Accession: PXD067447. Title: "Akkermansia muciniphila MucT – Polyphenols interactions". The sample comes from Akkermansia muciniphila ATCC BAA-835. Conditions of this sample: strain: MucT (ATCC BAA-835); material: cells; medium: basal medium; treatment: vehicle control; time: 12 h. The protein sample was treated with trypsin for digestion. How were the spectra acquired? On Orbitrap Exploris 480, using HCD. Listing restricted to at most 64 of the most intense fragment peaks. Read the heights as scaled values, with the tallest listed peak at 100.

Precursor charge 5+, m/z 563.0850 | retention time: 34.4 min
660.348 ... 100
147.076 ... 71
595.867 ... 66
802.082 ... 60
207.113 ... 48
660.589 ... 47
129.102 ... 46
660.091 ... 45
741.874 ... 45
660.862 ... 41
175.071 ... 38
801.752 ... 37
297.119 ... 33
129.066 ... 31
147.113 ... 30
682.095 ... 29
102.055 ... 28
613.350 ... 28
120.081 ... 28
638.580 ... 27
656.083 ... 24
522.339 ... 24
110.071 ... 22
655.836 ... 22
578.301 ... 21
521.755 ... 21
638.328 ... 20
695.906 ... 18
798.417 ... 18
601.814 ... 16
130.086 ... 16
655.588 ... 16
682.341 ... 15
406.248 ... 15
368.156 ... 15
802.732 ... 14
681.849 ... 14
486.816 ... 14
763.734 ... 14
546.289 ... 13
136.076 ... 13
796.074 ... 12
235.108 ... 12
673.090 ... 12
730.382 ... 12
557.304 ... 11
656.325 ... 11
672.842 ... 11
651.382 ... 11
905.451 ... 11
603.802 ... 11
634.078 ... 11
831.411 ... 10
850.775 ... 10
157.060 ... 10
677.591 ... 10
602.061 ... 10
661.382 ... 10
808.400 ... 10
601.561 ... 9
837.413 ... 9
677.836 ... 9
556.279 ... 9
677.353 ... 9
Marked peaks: [(102.055, "immonium E"), (110.071, "immonium H"), (120.081, "immonium F"), (129.102, "y1-H2O"), (130.086, "y1-NH3"), (136.076, "immonium Y"), (147.076, "a2"), (147.113, "y1"), (157.060, "b2-H2O"), (175.071, "b2"), (406.248, "y3"), (546.289, "y8 2+"), (578.301, "y13 3+"), (603.802, "y9 2+"), (656.325, "b12-H2O 2+"), (660.348, "y10 2+"), (741.874, "y11 2+"), (763.734, "y18 3+"), (798.417, "y12 2+"), (801.752, "y19 3+"), (802.082, "y19 3+ isotope"), (802.732, "b20 3+"), (850.775, "y20 3+")]
Peptide: SSSFNTGRIEHLYLDEWVRDMKK (prob. 99%)
Elemental formula: C124H191N35O38S | Error: +2.7 ppm | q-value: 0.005 | Source protein: GDP-mannose 4,6-dehydratase (gmd, B2URI9) | Protein positions: 36-58 | Protein's organism: Akkermansia muciniphila | Precursor neutral mass: 2810.389 Da